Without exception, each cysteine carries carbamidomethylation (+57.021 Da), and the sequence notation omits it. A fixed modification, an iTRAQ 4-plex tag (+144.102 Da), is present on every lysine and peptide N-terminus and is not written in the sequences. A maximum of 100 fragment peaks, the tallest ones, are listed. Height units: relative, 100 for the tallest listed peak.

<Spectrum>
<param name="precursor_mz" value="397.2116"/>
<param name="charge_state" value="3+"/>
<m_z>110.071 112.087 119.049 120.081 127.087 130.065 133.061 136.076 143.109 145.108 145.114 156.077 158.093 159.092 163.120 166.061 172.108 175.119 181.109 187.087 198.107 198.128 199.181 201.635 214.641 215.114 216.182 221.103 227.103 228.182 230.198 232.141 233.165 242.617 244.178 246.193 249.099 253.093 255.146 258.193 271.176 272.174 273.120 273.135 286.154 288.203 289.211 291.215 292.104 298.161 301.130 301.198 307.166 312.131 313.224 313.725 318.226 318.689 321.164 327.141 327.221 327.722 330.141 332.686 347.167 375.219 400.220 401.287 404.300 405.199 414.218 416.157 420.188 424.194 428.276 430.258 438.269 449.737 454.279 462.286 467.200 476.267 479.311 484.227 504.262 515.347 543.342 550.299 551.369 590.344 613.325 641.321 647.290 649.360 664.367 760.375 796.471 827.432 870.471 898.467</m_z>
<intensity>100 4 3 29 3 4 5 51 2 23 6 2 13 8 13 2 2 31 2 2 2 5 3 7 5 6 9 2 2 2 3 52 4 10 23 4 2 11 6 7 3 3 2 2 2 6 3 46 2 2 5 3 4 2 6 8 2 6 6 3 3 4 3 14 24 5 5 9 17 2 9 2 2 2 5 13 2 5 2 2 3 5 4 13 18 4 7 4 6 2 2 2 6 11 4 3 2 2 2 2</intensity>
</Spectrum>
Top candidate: VWLYHDGR (0.99)
Theoretical neutral mass: 1188.6162 Da | Explained intensity: 52% | Backbone bonds with an ion: 7 of 7 | Protein: Carnitine O-palmitoyltransferase 1, liver isoform (Cpt1a, P97742) | Protein's organism: Mus musculus | Measured neutral mass: 1188.613 Da | Order not shown by the fragments: none
Interpreted peaks: 110.071 imm. H; 232.141 y2; 136.076 imm. Y; 175.119 y1; 347.167 y3; 244.178 b1; 145.108 tag ion; 158.093 y1-NH3; 430.258 b2; 484.227 y4; 253.093 HD internal; 242.617 y4 2+; 216.182 a1; 159.092 imm. W; 543.342 b3; 647.290 y5; 215.114 y2-NH3; 301.130 YH internal; 515.347 a3; 112.087 imm. R-NH3; 330.141 y3-NH3; 467.200 y4-NH3; 760.375 y6; 273.135 YH-CO internal; 416.157 YHD internal

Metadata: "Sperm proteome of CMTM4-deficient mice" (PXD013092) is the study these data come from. Species sampled: Mus musculus. The sample: material: sperm; itraq mix: Cmtm4 knockout and wild type. Protein digestion was performed with trypsin. Instrument: Q Exactive.